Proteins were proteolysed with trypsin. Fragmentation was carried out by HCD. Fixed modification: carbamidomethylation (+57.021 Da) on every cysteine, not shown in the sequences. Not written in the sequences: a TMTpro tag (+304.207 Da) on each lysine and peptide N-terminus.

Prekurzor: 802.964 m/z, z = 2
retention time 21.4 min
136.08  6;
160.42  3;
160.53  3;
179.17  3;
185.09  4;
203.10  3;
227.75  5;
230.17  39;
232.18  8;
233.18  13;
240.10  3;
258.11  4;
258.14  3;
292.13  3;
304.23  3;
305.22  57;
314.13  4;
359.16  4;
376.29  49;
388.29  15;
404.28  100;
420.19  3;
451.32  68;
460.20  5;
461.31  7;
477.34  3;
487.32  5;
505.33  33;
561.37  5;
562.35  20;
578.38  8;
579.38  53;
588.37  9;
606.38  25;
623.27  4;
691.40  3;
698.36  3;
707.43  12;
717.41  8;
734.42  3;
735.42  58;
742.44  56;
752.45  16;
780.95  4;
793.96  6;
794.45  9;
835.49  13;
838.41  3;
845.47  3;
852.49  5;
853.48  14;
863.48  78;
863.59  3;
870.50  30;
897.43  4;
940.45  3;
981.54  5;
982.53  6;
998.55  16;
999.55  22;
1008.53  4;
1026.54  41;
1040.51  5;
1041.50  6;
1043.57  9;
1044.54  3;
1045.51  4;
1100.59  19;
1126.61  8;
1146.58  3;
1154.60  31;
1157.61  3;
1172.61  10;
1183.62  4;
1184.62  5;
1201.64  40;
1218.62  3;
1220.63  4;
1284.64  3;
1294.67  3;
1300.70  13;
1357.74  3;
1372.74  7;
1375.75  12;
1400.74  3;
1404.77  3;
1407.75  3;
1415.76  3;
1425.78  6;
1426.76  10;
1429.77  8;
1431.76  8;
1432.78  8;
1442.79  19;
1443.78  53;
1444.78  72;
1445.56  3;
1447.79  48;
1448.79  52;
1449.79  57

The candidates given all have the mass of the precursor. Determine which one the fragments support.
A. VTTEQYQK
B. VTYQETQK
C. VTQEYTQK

Answer: A, VTTEQYQK.

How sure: confident, 99%
Fragment ions:
- 451.32: y1
- 579.38: y2
- 742.44: y3
- 870.50: y4
- 999.55: y5
- 1100.59: y6
- 1201.64: y7
- 404.28: b1
- 505.33: b2
- 606.38: b3
- 735.42: b4
- 863.48: b5
- 1026.54: b6
- 1154.60: b7
- 561.37: y2-H2O
- 562.35: y2-NH3
- 852.49: y4-H2O
- 853.48: y4-NH3
- 981.54: y5-H2O
- 1183.62: y7-H2O
- 1184.62: y7-NH3
- 487.32: b2-H2O
- 588.37: b3-H2O
- 717.41: b4-H2O
- 845.47: b5-H2O
- 1008.53: b6-H2O
- 376.29: a1
- 477.34: a2
- 578.38: a3
- 707.43: a4
- 835.49: a5
- 998.55: a6
- 1126.61: a7
- 793.96: parent-H2O(2+)
- 794.45: parent-NH3(2+)
- 185.09: int TT-H2O
- 203.10: int TT
- 240.10: int EQ-H2O
- 258.11: int EQ
- 292.13: int QY
- 359.16: int TEQ
- 420.19: int QYQ
- 460.20: int TTEQ
- 136.08: imm(Y)
- 305.22: intact tag
- 982.53: y5-H2O isotope